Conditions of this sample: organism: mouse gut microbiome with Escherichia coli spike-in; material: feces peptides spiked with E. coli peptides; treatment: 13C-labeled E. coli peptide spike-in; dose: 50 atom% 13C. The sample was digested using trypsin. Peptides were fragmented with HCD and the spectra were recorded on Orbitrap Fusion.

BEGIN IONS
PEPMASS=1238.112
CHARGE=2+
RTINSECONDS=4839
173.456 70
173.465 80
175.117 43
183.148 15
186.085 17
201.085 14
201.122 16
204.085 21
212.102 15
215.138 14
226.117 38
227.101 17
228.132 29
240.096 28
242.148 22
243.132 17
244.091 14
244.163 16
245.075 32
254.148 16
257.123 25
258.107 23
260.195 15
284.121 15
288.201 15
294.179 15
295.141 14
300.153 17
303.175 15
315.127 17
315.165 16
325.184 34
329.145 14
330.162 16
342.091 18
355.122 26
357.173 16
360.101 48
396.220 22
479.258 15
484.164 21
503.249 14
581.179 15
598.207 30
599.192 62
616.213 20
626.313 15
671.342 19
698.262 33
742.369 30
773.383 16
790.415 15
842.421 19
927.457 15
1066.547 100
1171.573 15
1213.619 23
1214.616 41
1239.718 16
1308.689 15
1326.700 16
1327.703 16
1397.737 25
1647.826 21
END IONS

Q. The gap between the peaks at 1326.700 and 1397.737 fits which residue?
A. gap=71.037; residue=alanine (A); residue mass=71.037

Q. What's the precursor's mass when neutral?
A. 2474.209 Da. Working: subtract the proton mass 1.00728 from the m/z, then multiply by 2.

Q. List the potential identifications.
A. QQDEDVLSYALFPQVATEFFK
Est. probability: 99%
Other candidates: -

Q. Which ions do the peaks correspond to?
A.
* 240.10 = b2-NH3
* 257.12 = b2
* 294.18 = y2
* 325.18 = int(PQV)
* 342.09 = int(DED-H2O)
* 355.12 = b3-NH3
* 360.10 = int(DED)
* 396.22 = int(PQVA)
* 484.16 = b4-NH3
* 598.21 = b5-H2O
* 599.19 = b5-NH3
* 616.21 = b5
* 626.31 = int(PQVATE)
* 671.34 = y5
* 698.26 = b6-NH3
* 742.37 = y6
* 1066.55 = y9
* 1213.62 = y10
* 1308.69 = y11-H2O
* 1326.70 = y11
* 1327.70 = y11 iso1
* 1397.74 = y12
* 1647.83 = y14